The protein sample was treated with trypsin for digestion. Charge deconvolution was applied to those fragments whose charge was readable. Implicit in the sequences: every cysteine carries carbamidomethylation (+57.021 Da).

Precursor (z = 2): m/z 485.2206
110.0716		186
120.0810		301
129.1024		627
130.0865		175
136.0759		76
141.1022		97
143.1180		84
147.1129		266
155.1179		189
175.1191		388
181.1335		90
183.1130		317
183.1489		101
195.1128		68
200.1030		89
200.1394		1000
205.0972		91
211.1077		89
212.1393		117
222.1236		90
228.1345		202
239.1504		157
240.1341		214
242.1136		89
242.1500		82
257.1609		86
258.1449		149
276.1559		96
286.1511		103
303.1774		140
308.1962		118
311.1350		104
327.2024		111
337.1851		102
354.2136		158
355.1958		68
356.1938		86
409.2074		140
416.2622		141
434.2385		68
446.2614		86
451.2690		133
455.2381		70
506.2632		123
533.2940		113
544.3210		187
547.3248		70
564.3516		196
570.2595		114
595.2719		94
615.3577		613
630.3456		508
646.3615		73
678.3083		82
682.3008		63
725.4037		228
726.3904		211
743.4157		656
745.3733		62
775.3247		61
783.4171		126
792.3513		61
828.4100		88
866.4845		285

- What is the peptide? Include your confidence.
  * LNM(+15.99)ADFDK, probability 0.98

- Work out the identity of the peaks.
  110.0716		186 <?>
120.0810		301 <F immonium>
129.1024		627 <y1-H2O>
130.0865		175 <y1-NH3>
136.0759		76 <?>
141.1022		97 <?>
143.1180		84 <?>
147.1129		266 <y1>
155.1179		189 <?>
175.1191		388 <?>
181.1335		90 <?>
183.1130		317 <?>
183.1489		101 <?>
195.1128		68 <?>
200.1030		89 <?>
200.1394		1000 <a2>
205.0972		91 <?>
211.1077		89 <b2-NH3>
212.1393		117 <?>
222.1236		90 <?>
228.1345		202 <b2>
239.1504		157 <?>
240.1341		214 <?>
242.1136		89 <?>
242.1500		82 <?>
257.1609		86 <?>
258.1449		149 <?>
276.1559		96 <?>
286.1511		103 <?>
303.1774		140 <?>
308.1962		118 <?>
311.1350		104 <?>
327.2024		111 <?>
337.1851		102 <?>
354.2136		158 <?>
355.1958		68 <?>
356.1938		86 <?>
409.2074		140 <y3>
416.2622		141 <?>
434.2385		68 <?>
446.2614		86 <?>
451.2690		133 <?>
455.2381		70 <?>
506.2632		123 <?>
533.2940		113 <?>
544.3210		187 <?>
547.3248		70 <?>
564.3516		196 <?>
570.2595		114 <?>
595.2719		94 <y5>
615.3577		613 <?>
630.3456		508 <?>
646.3615		73 <?>
678.3083		82 <y6-CH4SO>
682.3008		63 <?>
725.4037		228 <?>
726.3904		211 <?>
743.4157		656 <?>
745.3733		62 <?>
775.3247		61 <?>
783.4171		126 <?>
792.3513		61 <y7-CH4SO>
828.4100		88 <?>
866.4845		285 <?>

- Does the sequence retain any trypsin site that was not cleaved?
  Missed sites: 0.

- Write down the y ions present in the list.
  y1, y3 and y5.

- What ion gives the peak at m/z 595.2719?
  At m/z 595.2719 the ion is y5, which denotes the last 5 residues (ADFDK), charge 1+.